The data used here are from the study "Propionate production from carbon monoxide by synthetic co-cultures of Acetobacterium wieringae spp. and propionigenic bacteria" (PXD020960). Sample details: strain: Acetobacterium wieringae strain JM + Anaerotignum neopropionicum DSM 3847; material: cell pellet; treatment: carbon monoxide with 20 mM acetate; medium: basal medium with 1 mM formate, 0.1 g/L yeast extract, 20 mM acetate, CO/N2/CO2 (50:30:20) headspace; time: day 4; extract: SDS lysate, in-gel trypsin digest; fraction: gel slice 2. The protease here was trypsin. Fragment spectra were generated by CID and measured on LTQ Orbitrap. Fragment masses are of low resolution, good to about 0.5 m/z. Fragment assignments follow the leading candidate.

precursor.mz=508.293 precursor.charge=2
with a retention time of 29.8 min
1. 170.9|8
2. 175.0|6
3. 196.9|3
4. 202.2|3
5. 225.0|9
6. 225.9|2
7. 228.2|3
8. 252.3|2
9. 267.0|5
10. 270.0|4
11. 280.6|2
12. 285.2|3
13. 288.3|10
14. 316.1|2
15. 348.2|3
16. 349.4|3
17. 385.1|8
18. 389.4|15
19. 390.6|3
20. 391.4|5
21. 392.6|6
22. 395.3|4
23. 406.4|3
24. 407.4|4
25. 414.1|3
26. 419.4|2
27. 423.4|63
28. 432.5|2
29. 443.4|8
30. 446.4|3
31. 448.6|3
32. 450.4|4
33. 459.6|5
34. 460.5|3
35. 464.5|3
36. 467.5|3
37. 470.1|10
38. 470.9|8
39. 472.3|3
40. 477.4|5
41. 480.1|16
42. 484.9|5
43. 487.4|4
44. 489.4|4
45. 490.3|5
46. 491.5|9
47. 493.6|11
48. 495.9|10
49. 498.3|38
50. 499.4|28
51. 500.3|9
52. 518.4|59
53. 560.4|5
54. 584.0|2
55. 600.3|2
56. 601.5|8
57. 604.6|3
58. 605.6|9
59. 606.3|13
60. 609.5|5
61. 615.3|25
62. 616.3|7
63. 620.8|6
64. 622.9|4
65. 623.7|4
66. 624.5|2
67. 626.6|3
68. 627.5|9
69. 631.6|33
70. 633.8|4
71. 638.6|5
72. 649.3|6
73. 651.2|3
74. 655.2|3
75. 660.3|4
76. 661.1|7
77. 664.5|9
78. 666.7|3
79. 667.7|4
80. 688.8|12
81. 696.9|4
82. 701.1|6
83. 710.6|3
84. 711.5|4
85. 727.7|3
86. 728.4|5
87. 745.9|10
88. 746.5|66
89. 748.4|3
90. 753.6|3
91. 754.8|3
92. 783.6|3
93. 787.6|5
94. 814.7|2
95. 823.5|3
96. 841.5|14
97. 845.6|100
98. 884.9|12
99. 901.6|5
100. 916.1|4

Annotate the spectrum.
288.3: y2
389.4: y3
518.4: y4
631.6: y5
746.5: y6
845.6: y7
423.4: y7(2+)
480.1: y8(2+)
498.3: b5
627.5: b6
841.5: b8
252.3: b3-H2O
609.5: b6-H2O
823.5: b8-H2O
390.6: y3 M+1

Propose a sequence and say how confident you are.
GIVDIETLR (very high)

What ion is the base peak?
The ion observed at m/z 845.6 is y7. It represents the last 7 residues (VDIETLR), charge 1+.